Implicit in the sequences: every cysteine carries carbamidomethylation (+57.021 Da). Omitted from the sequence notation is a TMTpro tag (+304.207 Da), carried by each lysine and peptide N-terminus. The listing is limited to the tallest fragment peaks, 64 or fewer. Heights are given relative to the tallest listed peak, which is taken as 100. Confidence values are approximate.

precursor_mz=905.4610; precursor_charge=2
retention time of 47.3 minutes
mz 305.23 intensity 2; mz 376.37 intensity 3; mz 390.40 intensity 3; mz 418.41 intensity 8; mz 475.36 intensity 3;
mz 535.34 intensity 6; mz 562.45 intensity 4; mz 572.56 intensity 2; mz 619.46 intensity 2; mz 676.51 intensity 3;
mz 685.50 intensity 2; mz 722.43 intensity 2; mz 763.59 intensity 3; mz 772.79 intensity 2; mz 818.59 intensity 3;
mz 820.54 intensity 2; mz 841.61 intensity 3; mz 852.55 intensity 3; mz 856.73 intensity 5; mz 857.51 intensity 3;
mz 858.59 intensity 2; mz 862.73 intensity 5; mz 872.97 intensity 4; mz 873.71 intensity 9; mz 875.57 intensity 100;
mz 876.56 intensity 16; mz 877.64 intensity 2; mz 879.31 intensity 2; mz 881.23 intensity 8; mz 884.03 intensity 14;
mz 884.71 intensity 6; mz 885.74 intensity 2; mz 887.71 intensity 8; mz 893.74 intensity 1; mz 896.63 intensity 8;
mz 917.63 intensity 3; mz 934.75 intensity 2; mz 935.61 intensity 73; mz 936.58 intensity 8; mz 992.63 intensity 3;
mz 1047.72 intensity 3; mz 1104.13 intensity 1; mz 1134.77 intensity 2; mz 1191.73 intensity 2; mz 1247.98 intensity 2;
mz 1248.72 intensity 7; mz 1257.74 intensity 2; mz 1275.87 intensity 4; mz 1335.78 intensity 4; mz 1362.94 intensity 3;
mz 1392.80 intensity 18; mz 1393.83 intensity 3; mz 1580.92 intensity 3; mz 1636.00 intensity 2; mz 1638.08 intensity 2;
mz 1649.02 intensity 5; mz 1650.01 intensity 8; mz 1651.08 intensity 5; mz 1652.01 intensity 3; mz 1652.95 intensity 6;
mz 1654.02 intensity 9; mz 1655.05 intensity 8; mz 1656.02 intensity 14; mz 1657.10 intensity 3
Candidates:
1. LGSGGSGDGPSVSWSR, probability 99%
PTMs: only the fixed ones
Elemental formula: C70[13C]7H121N21[15N]2O27
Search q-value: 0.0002
Species: Homo sapiens
Residues whose order the peaks leave open: P10-V12, W14-S15
Peaks accounted for: 390.40 (a1) | 418.41 (b1) | 475.36 (b2) | 535.34 (y4) | 562.45 (b3) | 619.46 (b4) | 676.51 (b5) | 763.59 (b6) | 818.59 (y7) | 820.54 (b7) | 875.57 (y8) | 876.56 (y8 13C) | 896.63 (p-H2O^2) | 917.63 (b8-H2O) | 935.61 (b8) | 936.58 (b8 13C) | 992.63 (b9) | 1047.72 (y10) | 1248.72 (y13) | 1257.74 (b12-H2O) | 1275.87 (b12) | 1335.78 (y14) | 1362.94 (b13) | 1392.80 (y15) | 1393.83 (y15 13C) | 1636.00 (b15)

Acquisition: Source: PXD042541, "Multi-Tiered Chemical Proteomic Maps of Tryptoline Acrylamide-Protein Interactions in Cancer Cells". Organism of origin: Homo sapiens. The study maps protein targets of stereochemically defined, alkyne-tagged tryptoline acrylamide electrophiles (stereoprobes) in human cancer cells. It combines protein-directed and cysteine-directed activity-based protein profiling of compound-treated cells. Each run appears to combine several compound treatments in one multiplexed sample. Digestion protease: trypsin. Fragmentation type: CID. The fragment scans are low resolution (about ±0.5 m/z).